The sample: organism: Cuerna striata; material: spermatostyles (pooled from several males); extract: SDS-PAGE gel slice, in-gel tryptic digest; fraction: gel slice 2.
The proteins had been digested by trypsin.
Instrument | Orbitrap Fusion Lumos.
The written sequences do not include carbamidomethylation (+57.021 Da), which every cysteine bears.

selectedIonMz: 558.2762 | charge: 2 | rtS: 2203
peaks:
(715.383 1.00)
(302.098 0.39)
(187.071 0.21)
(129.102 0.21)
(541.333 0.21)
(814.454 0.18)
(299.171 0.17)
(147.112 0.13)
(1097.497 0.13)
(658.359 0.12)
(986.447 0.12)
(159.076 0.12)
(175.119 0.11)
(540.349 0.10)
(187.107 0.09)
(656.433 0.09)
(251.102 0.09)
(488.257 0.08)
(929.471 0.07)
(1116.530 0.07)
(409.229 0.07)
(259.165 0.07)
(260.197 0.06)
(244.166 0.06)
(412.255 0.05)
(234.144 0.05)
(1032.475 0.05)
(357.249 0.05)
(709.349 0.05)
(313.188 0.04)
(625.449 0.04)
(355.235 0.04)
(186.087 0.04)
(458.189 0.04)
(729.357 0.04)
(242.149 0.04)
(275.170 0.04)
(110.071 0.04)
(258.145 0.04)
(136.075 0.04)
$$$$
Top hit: DADVGVAQANR - 0.99
Modifications: none | Mass error: +1.0 ppm | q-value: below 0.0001 | Protein: Band 7 domain-containing protein (g.35391, A0A1B6FYQ0) | Location: 178-188
Ion assignments: 175.119 = y1, 488.257 = y4, 658.359 = y6, 715.383 = y7, 814.454 = y8, 929.471 = y9, 187.071 = b2, 302.098 = b3, 458.189 = b5, 159.076 = a2, 186.087 = internal AN, 299.171 = internal VAQ